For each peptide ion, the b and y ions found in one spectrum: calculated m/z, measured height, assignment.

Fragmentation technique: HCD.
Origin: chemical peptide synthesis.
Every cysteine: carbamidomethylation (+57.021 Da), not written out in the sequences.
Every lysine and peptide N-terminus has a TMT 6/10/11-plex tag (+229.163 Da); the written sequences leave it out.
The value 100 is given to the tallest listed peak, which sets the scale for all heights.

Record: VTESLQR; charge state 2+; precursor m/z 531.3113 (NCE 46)
175.119 (100) = y1
303.178 (9) = y2
329.239 (21) = b1
416.262 (5) = y3
430.286 (16) = b2
503.294 (19) = y4
559.329 (48) = b3
632.336 (6) = y5
646.361 (50) = b4
733.384 (11) = y6
759.445 (5) = b5

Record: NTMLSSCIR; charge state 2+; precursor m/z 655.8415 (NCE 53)
175.119 (78) = y1
288.203 (13) = y2
344.213 (62) = b1
445.261 (100) = b2
448.234 (4) = y3
535.266 (4) = y4
576.301 (66) = b3
622.298 (5) = y5
689.385 (19) = b4
735.382 (3) = y6
776.417 (7) = b5
866.422 (3) = y7

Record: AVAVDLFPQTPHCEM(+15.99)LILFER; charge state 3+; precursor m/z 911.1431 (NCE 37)
175.119 (11) = y1
226.119 (19) = y3(2+)
301.207 (15) = b1
304.162 (2) = y2
400.276 (17) = b2
451.230 (4) = y3
471.313 (27) = b3
564.314 (6) = y4
570.381 (15) = b4
677.398 (4) = y5
682.328 (2) = y10(2+)
685.408 (100) = b5
730.855 (1) = y11(2+)
790.482 (5) = y6
798.492 (47) = b6
945.561 (27) = b7
1066.560 (1) = y8
1170.672 (2) = b9
1226.591 (3) = y9
1271.720 (1) = b10
1460.703 (2) = y11

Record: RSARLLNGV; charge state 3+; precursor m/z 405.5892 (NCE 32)
118.086 (68) = y1
175.108 (70) = y2
193.639 (33) = b1(2+)
237.155 (15) = b2(2+)
272.674 (3) = b3(2+)
289.151 (8) = y3
350.724 (50) = b4(2+)
407.266 (25) = b5(2+)
463.809 (80) = b6(2+)
473.303 (5) = b2
515.319 (3) = y5
520.830 (100) = b7(2+)
549.341 (78) = b8(2+)
742.457 (10) = y7
829.489 (10) = y8

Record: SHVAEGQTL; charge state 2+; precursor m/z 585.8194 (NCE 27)
132.102 (3) = y1
233.150 (40) = y2
312.687 (7) = b4(2+)
317.202 (1) = b1
361.208 (3) = y3
377.208 (22) = b5(2+)
405.719 (15) = b6(2+)
418.230 (1) = y4
454.261 (13) = b2
469.748 (100) = b7(2+)
520.272 (85) = b8(2+)
547.272 (4) = y5
553.330 (27) = b3
618.309 (6) = y6
624.367 (30) = b4
753.409 (28) = b5
810.431 (18) = b6
938.489 (27) = b7

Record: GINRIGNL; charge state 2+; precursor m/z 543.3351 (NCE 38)
132.102 (13) = y1
246.145 (26) = y2
287.192 (33) = b1
303.166 (13) = y3
335.714 (100) = b4(2+)
392.256 (11) = b5(2+)
400.276 (90) = b2
416.250 (5) = y4
420.766 (21) = b6(2+)
477.788 (79) = b7(2+)
514.319 (52) = b3
572.352 (10) = y5
686.394 (21) = y6
799.478 (15) = y7
840.525 (3) = b6

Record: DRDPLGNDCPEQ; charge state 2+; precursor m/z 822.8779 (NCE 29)
147.076 (23) = y1
276.119 (6) = y2
345.197 (17) = b1
373.172 (61) = y3
442.245 (3) = b6(2+)
499.267 (7) = b7(2+)
501.298 (7) = b2
533.202 (20) = y4
556.780 (100) = b8(2+)
616.325 (43) = b3
636.796 (22) = b9(2+)
685.322 (5) = b10(2+)
749.843 (24) = b11(2+)
819.294 (2) = y7
826.462 (4) = b5
997.526 (2) = b7
1029.431 (6) = y9
1112.553 (16) = b8
1272.584 (4) = b9
1300.559 (2) = y11
1498.679 (1) = b11

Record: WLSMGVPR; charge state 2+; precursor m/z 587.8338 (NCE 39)
175.119 (49) = y1
272.172 (44) = y2
371.240 (5) = y3
416.250 (49) = b1
428.262 (11) = y4
529.334 (26) = b2
616.366 (26) = b3
646.334 (40) = y6
747.406 (14) = b4
759.418 (46) = y7
804.428 (100) = b5
903.496 (38) = b6

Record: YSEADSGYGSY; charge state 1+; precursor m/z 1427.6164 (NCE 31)
393.234 (23) = b1
480.266 (14) = b2
609.308 (40) = b3
680.345 (21) = b4
795.372 (100) = b5
882.404 (24) = b6
939.426 (34) = b7
1102.489 (25) = b8
1159.510 (19) = b9
1246.542 (13) = b10